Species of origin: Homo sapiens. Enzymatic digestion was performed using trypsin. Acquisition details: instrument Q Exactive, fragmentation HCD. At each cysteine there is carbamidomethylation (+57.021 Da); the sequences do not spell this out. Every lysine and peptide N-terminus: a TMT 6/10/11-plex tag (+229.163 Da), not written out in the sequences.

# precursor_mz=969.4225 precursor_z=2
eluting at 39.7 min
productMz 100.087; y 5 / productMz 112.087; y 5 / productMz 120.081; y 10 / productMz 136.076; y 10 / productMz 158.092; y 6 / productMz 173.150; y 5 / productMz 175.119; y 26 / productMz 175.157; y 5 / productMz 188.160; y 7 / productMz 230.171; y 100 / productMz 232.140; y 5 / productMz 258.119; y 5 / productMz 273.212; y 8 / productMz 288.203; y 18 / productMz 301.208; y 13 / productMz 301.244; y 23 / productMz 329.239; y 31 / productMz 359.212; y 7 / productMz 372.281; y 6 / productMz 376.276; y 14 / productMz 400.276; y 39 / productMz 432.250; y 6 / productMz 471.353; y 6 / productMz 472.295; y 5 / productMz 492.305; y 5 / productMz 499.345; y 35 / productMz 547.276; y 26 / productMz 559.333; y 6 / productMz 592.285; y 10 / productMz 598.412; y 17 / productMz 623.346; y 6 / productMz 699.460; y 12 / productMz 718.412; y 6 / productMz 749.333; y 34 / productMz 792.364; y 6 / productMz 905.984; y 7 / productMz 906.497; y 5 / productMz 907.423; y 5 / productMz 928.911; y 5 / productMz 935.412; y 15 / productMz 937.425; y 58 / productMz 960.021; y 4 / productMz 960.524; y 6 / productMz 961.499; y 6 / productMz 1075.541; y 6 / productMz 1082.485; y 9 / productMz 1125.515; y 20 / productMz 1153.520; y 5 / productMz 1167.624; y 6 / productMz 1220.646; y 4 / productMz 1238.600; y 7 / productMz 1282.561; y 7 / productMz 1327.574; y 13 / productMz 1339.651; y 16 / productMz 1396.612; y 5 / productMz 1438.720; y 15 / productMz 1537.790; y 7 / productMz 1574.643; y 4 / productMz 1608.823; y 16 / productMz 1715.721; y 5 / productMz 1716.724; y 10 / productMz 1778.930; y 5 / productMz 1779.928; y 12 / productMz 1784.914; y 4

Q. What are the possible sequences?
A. {"AMDSDWFAENYM[Oxidation]GR": "almost certain, 99%"}

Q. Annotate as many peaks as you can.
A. 112.09: imm. R-NH3 | 120.08: imm. F | 136.08: imm. Y | 158.09: y1-NH3 | 175.12: y1 | 230.17: tag ion | 232.14: y2 | 273.21: a1 | 301.21: b1 | 432.25: b2 | 547.28: b3 | 592.29: y5-CH4SO | 749.33: b5 | 792.36: y7-CH4SO | 907.42: a6 | 935.41: b6 | 937.43: parent-CH4SO^2 | 1082.49: b7 | 1125.52: y9-CH4SO | 1153.52: b8 | 1282.56: b9 | 1327.57: y11-CH4SO | 1396.61: b10
Probable co-eluting peptide: VAVVTYNNEVTTEIR, 2+, precursor 969.03. Ions: 288.20: y2 | 400.28: b2 | 499.35: b3 | 598.41: b4 | 699.46: b5 | 718.41: y6 | 961.50: y8 | 1075.54: y9 | 1238.60: y10 | 1339.65: y11 | 1438.72: y12 | 1537.79: y13 | 1608.82: y14